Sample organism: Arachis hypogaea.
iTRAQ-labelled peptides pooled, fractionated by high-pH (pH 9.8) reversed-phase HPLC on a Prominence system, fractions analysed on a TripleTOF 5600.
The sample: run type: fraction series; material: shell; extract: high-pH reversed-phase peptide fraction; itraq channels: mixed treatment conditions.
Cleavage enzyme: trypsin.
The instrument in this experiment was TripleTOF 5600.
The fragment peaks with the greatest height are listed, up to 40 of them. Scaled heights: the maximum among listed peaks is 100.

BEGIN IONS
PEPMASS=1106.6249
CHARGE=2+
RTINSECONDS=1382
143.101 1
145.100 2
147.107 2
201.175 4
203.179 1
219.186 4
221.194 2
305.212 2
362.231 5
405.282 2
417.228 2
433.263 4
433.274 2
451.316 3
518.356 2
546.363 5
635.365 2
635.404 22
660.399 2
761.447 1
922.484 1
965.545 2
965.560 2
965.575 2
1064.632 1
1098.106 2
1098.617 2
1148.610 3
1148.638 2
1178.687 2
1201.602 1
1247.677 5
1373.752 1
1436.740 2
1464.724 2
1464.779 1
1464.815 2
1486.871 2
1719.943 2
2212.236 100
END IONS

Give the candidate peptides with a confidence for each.
[iTRAQ8plex]-GALGGTC[Carbamidomethyl]LNVGC[Carbamidomethyl]IPSK[iTRAQ8plex] (0.99)

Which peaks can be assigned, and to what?
305.212: whole tag
362.231: b1
405.282: a2
433.274: b2
451.316: y1
518.356: a3
546.363: b3
635.404: y3
660.399: b5
761.447: b6
965.545: y6
1098.106: precursor-NH3++
1098.617: precursor-NH3++ iso1
1148.610: b9
1247.677: b10
1436.740: a12
1464.724: b12